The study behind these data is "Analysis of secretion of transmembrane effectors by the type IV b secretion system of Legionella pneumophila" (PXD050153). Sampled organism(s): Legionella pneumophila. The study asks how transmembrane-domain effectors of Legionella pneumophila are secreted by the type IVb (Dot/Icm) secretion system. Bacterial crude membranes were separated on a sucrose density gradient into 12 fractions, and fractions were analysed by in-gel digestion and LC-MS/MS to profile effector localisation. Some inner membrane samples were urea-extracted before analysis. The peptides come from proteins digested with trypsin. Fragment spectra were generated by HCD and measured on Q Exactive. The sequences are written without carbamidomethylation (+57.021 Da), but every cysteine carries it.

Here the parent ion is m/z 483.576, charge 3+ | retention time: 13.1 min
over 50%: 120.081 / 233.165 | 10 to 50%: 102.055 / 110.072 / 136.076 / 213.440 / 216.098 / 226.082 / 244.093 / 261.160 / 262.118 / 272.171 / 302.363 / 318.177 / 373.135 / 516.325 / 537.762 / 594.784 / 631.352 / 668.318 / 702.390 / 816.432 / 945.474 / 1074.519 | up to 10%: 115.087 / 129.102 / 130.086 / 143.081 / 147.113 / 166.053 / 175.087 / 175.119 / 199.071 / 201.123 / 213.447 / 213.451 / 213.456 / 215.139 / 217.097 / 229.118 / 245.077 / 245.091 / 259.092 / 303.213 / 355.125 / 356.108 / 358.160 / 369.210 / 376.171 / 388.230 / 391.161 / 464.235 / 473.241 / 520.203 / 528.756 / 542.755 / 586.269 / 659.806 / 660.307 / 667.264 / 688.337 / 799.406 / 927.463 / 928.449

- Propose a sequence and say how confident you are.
  1) IFNEENADNVRK | 99%

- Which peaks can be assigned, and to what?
  * 120.08 = immonium F
* 233.17 = a2
* 816.43 = y7
* 945.47 = y8
* 594.78 = y10^2+
* 244.09 = NE internal
* 668.32 = y11^2+
* 631.35 = y5
* 516.33 = y4
* 702.39 = y6
* 262.12 = FN internal
* 216.10 = NE-CO internal
* 261.16 = b2
* 226.08 = NE-H2O internal
* 102.06 = immonium E
* 373.14 = NEE internal
* 1074.52 = y9
* 537.76 = y9^2+
* 586.27 = y10-NH3^2+
* 147.11 = y1
* 391.16 = FNE internal
* 129.10 = y1-H2O
* 660.31 = y11-NH3^2+ 13C
* 799.41 = y7-NH3
* 928.45 = y8-NH3
* 464.24 = y8-H2O^2+
* 659.81 = y11-NH3^2+
* 927.46 = y8-H2O
* 303.21 = y2
* 473.24 = y8^2+
* 130.09 = y1-NH3
* 528.76 = y9-H2O^2+
* 355.13 = NEE-H2O internal
* 259.09 = EE internal
* 520.20 = FNEE internal

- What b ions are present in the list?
  b2.

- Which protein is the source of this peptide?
  MCE family protein (I8Y58_001054, A0AAN5KQ56), residues 165 to 176; it is shared, with other genes numbering 4.

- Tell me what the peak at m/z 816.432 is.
  m/z 816.432: y7, the last 7 residues (NADNVRK), charge 1+.